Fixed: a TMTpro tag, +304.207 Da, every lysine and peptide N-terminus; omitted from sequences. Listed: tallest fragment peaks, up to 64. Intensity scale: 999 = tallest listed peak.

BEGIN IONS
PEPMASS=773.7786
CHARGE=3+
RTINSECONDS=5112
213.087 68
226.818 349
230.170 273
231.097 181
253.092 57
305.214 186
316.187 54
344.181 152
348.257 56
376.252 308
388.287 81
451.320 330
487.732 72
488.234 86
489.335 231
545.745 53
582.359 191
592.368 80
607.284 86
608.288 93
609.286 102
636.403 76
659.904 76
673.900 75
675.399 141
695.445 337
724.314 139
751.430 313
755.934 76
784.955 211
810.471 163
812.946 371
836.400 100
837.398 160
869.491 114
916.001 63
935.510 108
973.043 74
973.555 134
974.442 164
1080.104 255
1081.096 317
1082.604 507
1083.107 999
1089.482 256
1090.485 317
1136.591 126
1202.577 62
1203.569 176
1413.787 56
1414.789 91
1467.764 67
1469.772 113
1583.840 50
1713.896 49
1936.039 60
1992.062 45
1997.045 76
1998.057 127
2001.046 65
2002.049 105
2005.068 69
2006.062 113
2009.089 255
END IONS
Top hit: AIFDKYYDLMK (prob. 0.99)
Chemical formula: C91[13C]21H174N16[15N]6O27S
Monoisotopic mass: 2318.3166 Da
Mass error: -1.1 ppm
Intensity explained: 31%
Bonds covered: 10 of 10
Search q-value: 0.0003
Fragment annotation: 812.946: b8++, 695.445: y3, 451.320: y1, 751.430: b4, 376.252: b1, 489.335: b2, 784.955: y7++, 582.359: y2, 305.214: intact tag, 810.471: y4, 1136.591: y6, 869.491: b9++, 592.368: b5++, 636.403: b3, 673.900: b6++, 916.001: y9++, 348.257: a1

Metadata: Digestion was done with trypsin. Spectrometer: Orbitrap Fusion Lumos.